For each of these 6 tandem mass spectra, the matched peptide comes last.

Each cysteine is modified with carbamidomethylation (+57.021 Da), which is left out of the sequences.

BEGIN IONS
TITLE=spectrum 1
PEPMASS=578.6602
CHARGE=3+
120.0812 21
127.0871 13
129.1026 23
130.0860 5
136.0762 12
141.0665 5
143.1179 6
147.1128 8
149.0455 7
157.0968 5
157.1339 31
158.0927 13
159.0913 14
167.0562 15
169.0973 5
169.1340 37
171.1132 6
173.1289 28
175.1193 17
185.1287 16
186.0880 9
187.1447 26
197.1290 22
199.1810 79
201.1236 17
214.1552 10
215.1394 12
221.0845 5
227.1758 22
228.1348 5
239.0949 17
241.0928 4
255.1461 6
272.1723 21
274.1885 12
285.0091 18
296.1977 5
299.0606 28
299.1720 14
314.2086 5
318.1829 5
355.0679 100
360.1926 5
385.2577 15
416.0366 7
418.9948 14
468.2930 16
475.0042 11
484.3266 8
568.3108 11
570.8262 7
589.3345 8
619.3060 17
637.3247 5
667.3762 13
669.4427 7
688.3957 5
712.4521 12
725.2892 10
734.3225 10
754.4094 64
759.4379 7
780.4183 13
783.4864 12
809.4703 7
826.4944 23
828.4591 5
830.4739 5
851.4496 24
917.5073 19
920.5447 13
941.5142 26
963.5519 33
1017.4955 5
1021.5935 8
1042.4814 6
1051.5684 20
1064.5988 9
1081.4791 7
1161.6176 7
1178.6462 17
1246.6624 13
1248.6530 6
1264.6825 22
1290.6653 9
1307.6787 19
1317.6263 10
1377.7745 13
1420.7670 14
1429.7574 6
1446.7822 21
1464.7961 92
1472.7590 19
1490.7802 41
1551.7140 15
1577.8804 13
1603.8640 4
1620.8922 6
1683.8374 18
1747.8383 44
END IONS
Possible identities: {"LLSLENTHNGK[Carbamyl]VLPR": "90%"}
Error: +0.2 ppm; Share of listed intensity explained: 28%; Observed mass: 1732.959 Da
Assignments:
158.0927	y1-NH3
175.1193	y1
199.1810	a2
227.1758	b2
255.1461	y2-NH3
272.1723	y2
296.1977	b3-H2O
314.2086	b3
385.2577	y3
484.3266	y4
712.4521	y6
754.4094	y13++
809.4703	y7-NH3
826.4944	y7
963.5519	y8
1064.5988	y9
1161.6176	y10-NH3
1178.6462	y10
1290.6653	y11-NH3
1307.6787	y11
1420.7670	y12
1490.7802	y13-NH3
1603.8640	y14-NH3
1620.8922	y14

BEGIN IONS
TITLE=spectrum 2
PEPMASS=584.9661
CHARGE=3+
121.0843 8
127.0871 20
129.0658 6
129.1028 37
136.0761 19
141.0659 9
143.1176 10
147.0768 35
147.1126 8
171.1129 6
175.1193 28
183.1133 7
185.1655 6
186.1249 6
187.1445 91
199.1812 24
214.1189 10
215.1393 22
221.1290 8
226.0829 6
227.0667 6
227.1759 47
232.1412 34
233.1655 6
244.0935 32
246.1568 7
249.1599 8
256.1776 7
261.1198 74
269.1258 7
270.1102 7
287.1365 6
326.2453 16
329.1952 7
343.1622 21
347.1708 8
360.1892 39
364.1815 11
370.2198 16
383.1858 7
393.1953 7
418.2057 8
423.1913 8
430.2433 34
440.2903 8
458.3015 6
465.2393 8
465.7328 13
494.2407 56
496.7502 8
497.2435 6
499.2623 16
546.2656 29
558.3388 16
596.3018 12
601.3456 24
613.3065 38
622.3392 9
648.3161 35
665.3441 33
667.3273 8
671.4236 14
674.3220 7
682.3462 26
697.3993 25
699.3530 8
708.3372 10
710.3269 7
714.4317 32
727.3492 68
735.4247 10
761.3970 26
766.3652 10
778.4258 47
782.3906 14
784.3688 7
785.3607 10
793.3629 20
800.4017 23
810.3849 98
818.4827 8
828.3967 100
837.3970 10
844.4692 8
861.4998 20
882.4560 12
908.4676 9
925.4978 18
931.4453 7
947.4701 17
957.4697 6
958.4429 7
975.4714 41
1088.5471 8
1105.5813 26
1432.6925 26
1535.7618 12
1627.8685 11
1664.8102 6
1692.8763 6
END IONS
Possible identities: {"RVNENNTFLK[Carbamyl]TM[Oxidation]AR": "90%"}
Error: +1.6 ppm; Share of listed intensity explained: 45%; Species: Enterobacter cloacae; Observed mass: 1751.876 Da
Assignments:
175.1193	y1
246.1568	y2
256.1776	b2
329.1952	y3-CH4SO
343.1622	int. VNE
364.1815	b6++
370.2198	b3
393.1953	y3
430.2433	y4-CH4SO
494.2407	y4
499.2623	b4
601.3456	y5-CH4SO
613.3065	b5
648.3161	y5-NH3
665.3441	y5
699.3530	a6
710.3269	b6-NH3
714.4317	y6-CH4SO
727.3492	b6
761.3970	y6-NH3
778.4258	y6
800.4017	a7
810.3849	b7-H2O
828.3967	b7
861.4998	y7-CH4SO
908.4676	y7-NH3
925.4978	y7
947.4701	a8
957.4697	b8-H2O
958.4429	b8-NH3
975.4714	b8
1088.5471	b9

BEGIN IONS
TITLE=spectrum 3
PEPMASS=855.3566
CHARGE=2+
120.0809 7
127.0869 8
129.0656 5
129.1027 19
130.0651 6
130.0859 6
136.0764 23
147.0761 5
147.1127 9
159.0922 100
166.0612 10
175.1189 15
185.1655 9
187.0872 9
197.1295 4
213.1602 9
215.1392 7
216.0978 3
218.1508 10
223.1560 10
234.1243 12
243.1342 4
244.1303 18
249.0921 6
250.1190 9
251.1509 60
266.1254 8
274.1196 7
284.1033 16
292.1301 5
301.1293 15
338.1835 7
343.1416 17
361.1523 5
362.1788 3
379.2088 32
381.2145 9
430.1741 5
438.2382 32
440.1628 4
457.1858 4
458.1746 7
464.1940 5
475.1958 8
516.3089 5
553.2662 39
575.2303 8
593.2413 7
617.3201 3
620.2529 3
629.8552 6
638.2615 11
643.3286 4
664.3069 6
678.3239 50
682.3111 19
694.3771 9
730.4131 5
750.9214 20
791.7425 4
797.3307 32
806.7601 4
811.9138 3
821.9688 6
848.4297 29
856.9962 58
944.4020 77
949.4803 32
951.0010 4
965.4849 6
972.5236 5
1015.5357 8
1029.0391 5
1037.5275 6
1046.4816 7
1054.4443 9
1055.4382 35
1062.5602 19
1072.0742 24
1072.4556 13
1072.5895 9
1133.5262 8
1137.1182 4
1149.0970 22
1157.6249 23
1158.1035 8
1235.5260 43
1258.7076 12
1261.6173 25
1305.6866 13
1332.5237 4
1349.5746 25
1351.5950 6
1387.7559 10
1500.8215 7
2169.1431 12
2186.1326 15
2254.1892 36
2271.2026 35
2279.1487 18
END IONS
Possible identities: {"SSWNYQFDEN[Deamidated]GYAK": "99%"}
Error: -1.1 ppm; Share of listed intensity explained: 39%; Observed mass: 1708.699 Da
Assignments:
120.0809	immonium F
129.1027	y1-H2O
130.0859	y1-NH3
136.0764	immonium Y
147.0761	a2
147.1127	y1
159.0922	immonium W
218.1508	y2
292.1301	int. GYA
343.1416	b3-H2O
361.1523	b3
381.2145	y3
438.2382	y4
457.1858	b4-H2O
458.1746	b4-NH3
464.1940	y8-NH3++
475.1958	b4
553.2662	y5
620.2529	b5-H2O
638.2615	b5
664.3069	y6-H2O
682.3111	y6
797.3307	y7
944.4020	y8
1054.4443	y9-H2O
1055.4382	y9-NH3
1072.4556	y9
1235.5260	y10
1332.5237	y11-NH3
1349.5746	y11

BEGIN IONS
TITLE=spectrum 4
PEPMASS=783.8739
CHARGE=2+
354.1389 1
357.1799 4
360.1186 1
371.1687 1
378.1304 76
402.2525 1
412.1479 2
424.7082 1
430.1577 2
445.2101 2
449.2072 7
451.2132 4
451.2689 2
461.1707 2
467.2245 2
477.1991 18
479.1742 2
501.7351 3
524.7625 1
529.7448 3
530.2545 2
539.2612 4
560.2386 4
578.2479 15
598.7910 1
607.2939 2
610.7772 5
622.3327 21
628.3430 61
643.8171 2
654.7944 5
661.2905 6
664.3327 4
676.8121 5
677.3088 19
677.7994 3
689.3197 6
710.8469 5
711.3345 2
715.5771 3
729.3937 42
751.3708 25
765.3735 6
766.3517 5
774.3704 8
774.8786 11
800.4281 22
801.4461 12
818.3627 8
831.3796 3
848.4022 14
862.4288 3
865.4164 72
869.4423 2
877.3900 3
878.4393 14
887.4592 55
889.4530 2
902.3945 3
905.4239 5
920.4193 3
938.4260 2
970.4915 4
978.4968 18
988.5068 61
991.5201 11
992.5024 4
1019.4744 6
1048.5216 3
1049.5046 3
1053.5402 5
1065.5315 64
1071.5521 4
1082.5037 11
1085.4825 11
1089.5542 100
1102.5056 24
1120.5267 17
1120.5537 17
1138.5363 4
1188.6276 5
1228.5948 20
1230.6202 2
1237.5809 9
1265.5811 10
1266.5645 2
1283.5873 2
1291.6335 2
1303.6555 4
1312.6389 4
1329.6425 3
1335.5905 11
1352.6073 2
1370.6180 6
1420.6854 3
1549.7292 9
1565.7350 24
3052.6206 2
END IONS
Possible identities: {"DFDVTTSATPEQVR picked at isotope +1": "99%"}
Share of listed intensity explained: 46%; Species: Enterobacter cloacae; Observed mass: 1565.733 Da (M+1 peak)
Assignments:
357.1799	int. EQV
360.1186	b3-H2O
378.1304	b3
449.2072	a4
477.1991	b4
560.2386	b5-H2O
578.2479	b5
628.3430	y5
643.8171	y12-NH3++
661.2905	b6-H2O
729.3937	y6
774.3704	prec-H2O++
774.8786	prec-H2O++ 13C
800.4281	y7
869.4423	y8-H2O
887.4592	y8
970.4915	y9-H2O
988.5068	y9
1071.5521	y10-H2O
1089.5542	y10
1188.6276	y11
1303.6555	y12

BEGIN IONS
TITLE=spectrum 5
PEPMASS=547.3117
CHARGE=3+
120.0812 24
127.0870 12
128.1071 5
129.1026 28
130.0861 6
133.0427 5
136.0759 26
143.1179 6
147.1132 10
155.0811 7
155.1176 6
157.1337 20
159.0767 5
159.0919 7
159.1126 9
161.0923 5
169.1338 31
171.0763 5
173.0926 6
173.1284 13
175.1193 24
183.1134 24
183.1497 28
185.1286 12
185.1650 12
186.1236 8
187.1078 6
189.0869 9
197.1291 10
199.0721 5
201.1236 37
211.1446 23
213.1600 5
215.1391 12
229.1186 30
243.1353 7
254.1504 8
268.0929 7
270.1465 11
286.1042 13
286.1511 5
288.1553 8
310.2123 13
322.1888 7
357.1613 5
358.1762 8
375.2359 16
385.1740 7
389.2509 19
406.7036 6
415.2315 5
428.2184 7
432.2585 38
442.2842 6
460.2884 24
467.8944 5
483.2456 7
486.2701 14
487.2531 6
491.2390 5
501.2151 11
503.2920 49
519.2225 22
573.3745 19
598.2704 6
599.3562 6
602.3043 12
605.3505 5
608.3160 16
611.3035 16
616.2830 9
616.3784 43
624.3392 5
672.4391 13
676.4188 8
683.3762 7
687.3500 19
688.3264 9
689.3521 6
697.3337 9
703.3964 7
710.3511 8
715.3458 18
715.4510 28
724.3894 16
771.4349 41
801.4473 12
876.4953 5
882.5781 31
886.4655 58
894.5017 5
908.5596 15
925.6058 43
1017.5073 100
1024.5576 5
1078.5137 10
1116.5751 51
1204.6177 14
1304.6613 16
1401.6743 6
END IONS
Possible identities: {"VTASCPVPIVIAGGK[Carbamyl]K": "90%"}
Error: +0.3 ppm; Share of listed intensity explained: 31%; Observed mass: 1638.913 Da
Assignments:
129.1026	y1-H2O
130.0861	y1-NH3
133.0427	immonium C(cam)
147.1132	y1
173.1284	a2
183.1134	b2-H2O
201.1236	b2
254.1504	b3-H2O
286.1511	int. GGK[Carbamyl]
310.2123	int. VPI
357.1613	int. CPV
375.2359	y3
415.2315	y4-NH3
432.2585	y4
486.2701	y5-NH3
501.2151	b5-H2O
503.2920	y5
519.2225	b5
598.2704	b6-H2O
599.3562	y6-NH3
616.2830	b6
616.3784	y6
687.3500	a7
697.3337	b7-H2O
715.3458	b7
715.4510	y7
908.5596	y9-NH3
1024.5576	b10

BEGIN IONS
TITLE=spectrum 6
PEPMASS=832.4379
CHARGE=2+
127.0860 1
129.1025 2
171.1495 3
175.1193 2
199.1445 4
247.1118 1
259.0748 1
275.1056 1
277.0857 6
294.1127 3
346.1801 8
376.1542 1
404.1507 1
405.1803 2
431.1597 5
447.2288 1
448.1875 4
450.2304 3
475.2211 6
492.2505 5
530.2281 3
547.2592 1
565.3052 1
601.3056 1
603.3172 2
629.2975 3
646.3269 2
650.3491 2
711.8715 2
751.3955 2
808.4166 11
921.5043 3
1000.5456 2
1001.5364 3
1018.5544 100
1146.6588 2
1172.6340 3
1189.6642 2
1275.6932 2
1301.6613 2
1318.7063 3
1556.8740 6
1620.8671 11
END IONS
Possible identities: {"VVM[Oxidation]EK[Carbamyl]PLGTSLSTSR": "90%"}
Error: +0.1 ppm; Share of listed intensity explained: 77%; Observed mass: 1662.861 Da
Assignments:
171.1495	a2
175.1193	y1
199.1445	b2
247.1118	int. VM[Oxidation]
259.0748	int. M[Oxidation]E-H2O
277.0857	int. M[Oxidation]E
346.1801	b3
376.1542	int. VM[Oxidation]E
447.2288	a4
448.1875	int. M[Oxidation]EK[Carbamyl]
450.2304	y4
475.2211	b4
547.2592	int. VM[Oxidation]EK[Carbamyl]
629.2975	b5-NH3
646.3269	b5
650.3491	y6
751.3955	y7
808.4166	y8
921.5043	y9
1000.5456	y10-H2O
1001.5364	y10-NH3
1018.5544	y10
1172.6340	y11-NH3
1189.6642	y11
1318.7063	y12

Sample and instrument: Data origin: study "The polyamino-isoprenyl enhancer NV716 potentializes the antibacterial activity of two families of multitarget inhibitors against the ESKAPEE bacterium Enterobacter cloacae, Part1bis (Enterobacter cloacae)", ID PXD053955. Sample organism: Enterobacter cloacae. Protease: trypsin. Instrument for these spectra: Q Exactive Plus. The software merged each recognised isotope cluster into one peak at charge 1.